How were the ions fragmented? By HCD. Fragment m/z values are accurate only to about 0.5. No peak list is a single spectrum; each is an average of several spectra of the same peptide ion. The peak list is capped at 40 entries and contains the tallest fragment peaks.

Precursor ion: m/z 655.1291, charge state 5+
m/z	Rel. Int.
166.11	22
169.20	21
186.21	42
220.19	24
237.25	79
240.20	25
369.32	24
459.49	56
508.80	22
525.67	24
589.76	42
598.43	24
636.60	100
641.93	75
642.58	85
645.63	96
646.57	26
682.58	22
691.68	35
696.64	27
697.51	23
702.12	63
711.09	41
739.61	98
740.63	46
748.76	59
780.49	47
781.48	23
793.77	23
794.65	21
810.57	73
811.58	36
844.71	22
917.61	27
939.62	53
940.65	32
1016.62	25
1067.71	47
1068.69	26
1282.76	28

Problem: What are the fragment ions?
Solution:
642.58 y5
739.61 y6
810.57 y7
939.62 y8
1067.71 y9
598.43 y10^2+
1282.76 y11
641.93 y11^2+
691.68 y12^2+
748.76 y13^2+
237.25 b2
780.49 b7
459.49 b8^2+
1016.62 b9
508.80 b9^2+
645.63 b11^2+
711.09 b12^2+
844.71 b15-H2O^2+
220.19 b4^2+ or b2-NH3
917.61 b8 or y17-H2O^2+
740.63 y6 isotope
781.48 b7 isotope
811.58 y7 isotope
940.65 y8 isotope
1068.69 y9 isotope

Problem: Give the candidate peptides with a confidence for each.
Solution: VHSDDLLHVWSMPSTANVSQQEAPRPLEK
How sure: 99%

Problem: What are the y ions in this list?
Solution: y5, y6, y7, y8, y9, y10, y11, y12 and y13.